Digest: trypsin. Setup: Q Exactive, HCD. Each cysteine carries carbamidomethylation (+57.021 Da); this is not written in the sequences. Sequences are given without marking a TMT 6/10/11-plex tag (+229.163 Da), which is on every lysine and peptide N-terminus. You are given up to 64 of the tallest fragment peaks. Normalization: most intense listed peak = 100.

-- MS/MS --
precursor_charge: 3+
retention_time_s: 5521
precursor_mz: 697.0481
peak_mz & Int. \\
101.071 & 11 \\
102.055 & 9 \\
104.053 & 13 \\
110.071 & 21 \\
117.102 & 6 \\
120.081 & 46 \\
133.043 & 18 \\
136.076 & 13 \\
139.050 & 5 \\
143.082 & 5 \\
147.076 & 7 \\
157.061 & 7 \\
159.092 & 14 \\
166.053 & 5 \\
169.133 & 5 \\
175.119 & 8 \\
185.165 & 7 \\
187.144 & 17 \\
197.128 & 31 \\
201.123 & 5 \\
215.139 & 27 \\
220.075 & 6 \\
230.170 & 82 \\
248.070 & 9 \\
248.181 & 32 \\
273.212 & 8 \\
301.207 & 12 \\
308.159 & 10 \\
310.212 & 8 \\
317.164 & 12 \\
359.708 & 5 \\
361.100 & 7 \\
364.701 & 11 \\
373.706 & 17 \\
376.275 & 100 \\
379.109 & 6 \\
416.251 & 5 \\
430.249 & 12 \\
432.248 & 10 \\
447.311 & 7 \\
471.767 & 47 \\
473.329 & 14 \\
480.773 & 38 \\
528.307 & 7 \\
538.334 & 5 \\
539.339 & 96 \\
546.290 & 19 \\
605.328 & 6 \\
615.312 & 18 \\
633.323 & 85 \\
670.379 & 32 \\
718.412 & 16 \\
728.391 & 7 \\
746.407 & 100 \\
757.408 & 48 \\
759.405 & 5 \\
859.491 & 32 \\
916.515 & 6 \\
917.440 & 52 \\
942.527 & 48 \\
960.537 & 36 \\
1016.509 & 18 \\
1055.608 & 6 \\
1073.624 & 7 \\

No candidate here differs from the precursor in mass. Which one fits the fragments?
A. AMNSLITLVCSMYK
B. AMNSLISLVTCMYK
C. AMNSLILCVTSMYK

Answer: A
Number of matched b and y ions: 14 for A, 9 for B and 10 for C.

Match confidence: 99%
Peak annotations:
104.053  imm M
133.043  imm C(cam)
136.076  imm Y
187.144  IT-CO internal
197.128  IT-H2O internal
201.123  SL internal
215.139  IT internal
220.075  CS-CO internal
230.170  intact tag
248.070  CS internal
273.212  a1
301.207  b1
361.100  CSM-H2O internal
376.275  y1
379.109  CSM internal
432.248  b2
539.339  y2
546.290  b3
605.328  a4
615.312  b4-H2O
633.323  b4
670.379  y3
718.412  a5
728.391  b5-H2O
746.407  b5
757.408  y4
859.491  b6
917.440  y5
942.527  b7-H2O
960.537  b7
1016.509  y6
1055.608  b8-H2O
1073.624  b8